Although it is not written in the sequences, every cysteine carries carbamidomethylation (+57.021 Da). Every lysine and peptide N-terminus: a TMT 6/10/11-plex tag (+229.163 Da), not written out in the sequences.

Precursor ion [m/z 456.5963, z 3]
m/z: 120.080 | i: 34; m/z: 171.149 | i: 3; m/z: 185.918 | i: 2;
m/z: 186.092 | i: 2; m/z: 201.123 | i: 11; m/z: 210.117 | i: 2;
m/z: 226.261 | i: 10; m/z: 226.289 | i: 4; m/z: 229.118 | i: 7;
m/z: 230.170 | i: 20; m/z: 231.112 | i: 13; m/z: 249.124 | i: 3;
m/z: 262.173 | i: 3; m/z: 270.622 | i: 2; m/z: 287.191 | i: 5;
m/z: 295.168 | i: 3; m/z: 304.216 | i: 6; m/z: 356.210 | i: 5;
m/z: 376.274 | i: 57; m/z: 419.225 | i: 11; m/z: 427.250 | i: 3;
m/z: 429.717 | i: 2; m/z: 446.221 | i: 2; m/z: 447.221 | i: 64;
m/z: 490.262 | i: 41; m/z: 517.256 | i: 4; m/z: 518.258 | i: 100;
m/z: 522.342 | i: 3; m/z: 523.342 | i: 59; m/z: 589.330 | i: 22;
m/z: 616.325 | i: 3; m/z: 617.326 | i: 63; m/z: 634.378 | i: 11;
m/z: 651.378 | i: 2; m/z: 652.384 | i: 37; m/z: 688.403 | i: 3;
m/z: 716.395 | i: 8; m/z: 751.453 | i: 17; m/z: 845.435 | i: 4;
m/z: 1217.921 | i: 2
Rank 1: GCAVVEFK, 99%
Modifications: only the fixed ones; Precursor error: -1.0 ppm; Backbone bonds with an ion: 7 of 7; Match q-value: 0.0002; Precursor neutral mass: 1366.767 Da; Order taken from the database: none
Peak assignments: y1 376.274, y2 523.342, y2²⁺ 262.173, y3 652.384, y4 751.453, b1 287.191, b2 447.221, b3 518.258, b4 617.326, b5 716.395, b6 845.435, y3-H2O 634.378, a2 419.225, a3 490.262, a4 589.330, a5 688.403, int(VE-CO) 201.123, int(VE) 229.118, imm. F 120.080, cleaved tag 230.170

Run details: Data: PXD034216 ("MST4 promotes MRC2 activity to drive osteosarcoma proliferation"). Species sampled: Homo sapiens. Protease: trypsin. Fragmentation: HCD; instrument: Orbitrap Fusion.